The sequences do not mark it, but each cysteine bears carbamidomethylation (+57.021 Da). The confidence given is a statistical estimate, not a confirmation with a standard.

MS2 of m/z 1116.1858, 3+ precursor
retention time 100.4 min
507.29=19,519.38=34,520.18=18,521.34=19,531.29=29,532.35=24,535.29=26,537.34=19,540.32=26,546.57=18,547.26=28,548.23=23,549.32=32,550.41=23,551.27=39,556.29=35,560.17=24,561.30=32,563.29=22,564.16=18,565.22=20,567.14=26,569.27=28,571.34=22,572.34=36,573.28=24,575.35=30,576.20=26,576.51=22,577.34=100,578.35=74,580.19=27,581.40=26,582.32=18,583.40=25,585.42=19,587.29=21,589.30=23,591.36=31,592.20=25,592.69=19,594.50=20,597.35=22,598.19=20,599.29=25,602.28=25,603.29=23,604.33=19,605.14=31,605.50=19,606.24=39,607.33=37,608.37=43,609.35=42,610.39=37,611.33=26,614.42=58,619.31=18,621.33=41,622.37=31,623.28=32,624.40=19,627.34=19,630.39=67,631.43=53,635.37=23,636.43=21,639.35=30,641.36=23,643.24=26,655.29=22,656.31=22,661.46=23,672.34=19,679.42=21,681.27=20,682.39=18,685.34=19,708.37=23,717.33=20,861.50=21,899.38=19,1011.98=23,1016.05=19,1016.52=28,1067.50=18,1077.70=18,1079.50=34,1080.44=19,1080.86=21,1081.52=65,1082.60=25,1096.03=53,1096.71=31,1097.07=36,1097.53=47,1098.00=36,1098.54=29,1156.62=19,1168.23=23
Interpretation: not identified

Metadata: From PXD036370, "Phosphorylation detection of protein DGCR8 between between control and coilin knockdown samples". Origin (species): Homo sapiens. SDS-PAGE band of DGCR8 excised, reduced with DTT, alkylated with iodoacetamide, in-gel trypsin digested; nanoLC C18 90 min gradient; Orbitrap Fusion positive mode DDA, Orbitrap MS1, ion trap CID MS/MS. Sample details: material: DGCR8 protein gel band; genotype: coilin knockdown; extract: in-gel tryptic digest. Proteolysis: trypsin. Spectra were acquired by CID fragmentation; the instrument was Orbitrap Fusion. Fragments were measured at unit resolution, so match them within 0.5 m/z.